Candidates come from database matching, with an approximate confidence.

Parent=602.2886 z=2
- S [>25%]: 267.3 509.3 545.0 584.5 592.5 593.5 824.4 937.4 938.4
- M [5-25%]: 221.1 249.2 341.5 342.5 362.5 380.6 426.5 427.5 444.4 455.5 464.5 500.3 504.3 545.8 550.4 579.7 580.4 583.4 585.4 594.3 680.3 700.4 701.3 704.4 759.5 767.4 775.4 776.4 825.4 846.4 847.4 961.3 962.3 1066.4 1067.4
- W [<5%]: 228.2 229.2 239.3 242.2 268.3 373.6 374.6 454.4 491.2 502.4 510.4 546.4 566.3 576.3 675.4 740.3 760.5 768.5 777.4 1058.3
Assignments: y4 at 464.5; y6 +SE at 680.3; y7 +S at 767.4; y8 +G at 824.4; y9 +L at 937.4; y10 +E at 1066.4; b2 +HE at 267.3; b7 at 740.3; y2-H2O at 228.2; y5-NH3 at 576.3; b2-H2O at 249.2; a2 at 239.3; y7 M+1 at 768.5; y8 M+1 at 825.4; y9 M+1 at 938.4; y10 M+1 at 1067.4
Possible peptides:
1. HELGSSEFAAR (very high, 99%)
Mods: none
Theoretical neutral mass: 1202.5680 Da
Mass error: -4.4 ppm
Matched intensity: 35%
Cleavages seen: 6 of 10
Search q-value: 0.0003
Source protein: Galactokinase (BEMITA_LOCUS3574, A0A9P0A4B1)
Protein's organism: Bemisia tabaci
Order not shown by the fragments: S6-E7, F8-R11

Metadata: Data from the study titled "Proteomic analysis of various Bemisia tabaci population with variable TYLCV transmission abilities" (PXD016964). Sample source (organism): Bemisia tabaci. Recorded for this sample: material: whole adult insects; medium: cotton seedlings. The protease used was trypsin. The spectra were recorded on LTQ Orbitrap Velos. Expect fragment mass errors of up to 0.5 m/z.